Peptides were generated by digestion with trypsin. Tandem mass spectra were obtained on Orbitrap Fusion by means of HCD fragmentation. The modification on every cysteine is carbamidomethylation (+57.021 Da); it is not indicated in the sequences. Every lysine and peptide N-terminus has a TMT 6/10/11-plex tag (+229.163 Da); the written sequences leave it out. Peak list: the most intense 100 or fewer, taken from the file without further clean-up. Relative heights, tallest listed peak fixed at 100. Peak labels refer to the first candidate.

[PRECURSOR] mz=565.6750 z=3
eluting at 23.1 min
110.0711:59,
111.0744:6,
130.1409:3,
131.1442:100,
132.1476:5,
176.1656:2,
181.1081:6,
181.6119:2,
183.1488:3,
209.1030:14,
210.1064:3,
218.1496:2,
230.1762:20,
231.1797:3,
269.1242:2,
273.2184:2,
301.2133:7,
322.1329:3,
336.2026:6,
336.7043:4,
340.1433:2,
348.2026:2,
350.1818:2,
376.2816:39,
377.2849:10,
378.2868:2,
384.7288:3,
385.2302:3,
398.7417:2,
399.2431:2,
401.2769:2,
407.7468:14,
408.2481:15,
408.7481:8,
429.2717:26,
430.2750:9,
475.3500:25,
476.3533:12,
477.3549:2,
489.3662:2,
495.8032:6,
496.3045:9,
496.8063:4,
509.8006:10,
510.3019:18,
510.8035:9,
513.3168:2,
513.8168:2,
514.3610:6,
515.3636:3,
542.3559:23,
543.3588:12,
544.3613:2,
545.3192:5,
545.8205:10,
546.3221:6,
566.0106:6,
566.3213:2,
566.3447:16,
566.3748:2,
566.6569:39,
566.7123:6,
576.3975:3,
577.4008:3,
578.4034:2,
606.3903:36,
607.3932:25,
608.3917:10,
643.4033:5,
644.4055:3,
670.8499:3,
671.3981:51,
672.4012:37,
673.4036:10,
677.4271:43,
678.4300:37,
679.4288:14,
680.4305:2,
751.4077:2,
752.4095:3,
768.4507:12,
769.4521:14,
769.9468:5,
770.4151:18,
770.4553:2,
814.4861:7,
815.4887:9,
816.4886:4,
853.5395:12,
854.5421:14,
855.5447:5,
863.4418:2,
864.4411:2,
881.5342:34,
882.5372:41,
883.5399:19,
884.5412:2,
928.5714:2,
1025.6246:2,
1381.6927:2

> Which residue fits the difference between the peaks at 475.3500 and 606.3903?
The two peaks differ by 131.0403; this matches methionine (M), residue mass 131.0405.

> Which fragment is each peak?
110.0711: Imm-H, 111.0744: Imm-H+i, 130.1409: tag reporter, 131.1442: tag reporter, 132.1476: tag reporter+i, 181.1081: int. HA-CO, 209.1030: int. HA, 210.1064: int. HA+i, 301.2133: b(1), 340.1433: int. HAM, 348.2026: int. PLH, 376.2816: y(1), 377.2849: y(1)+i, 378.2868: y(1)+2i, 385.2302: y(8)^3, 401.2769: a(2), 407.7468: y(5)^2, 408.2481: y(5)^2+i, 408.7481: y(5)^2+2i, 429.2717: b(2), 430.2750: b(2)+i, 475.3500: y(2), 476.3533: y(2)+i, 477.3549: y(2)+2i, 509.8006: b(7)^2, 514.3610: a(3), 515.3636: a(3)+i, 542.3559: b(3), 543.3588: b(3)+i, 544.3613: b(3)+2i, 545.3192: b(8)^2, 606.3903: y(3), 607.3932: y(3)+i, 608.3917: y(3)+2i, 643.4033: a(4), 644.4055: a(4)+i, 671.3981: b(4), 672.4012: b(4)+i, 673.4036: b(4)+2i, 677.4271: y(4), 678.4300: y(4)+i, 679.4288: y(4)+2i, 680.4305: y(4)+3i, 768.4507: b(5), 814.4861: y(5), 853.5395: a(6), 881.5342: b(6)

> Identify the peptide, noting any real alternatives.
AQIEPLHAMVK - 99%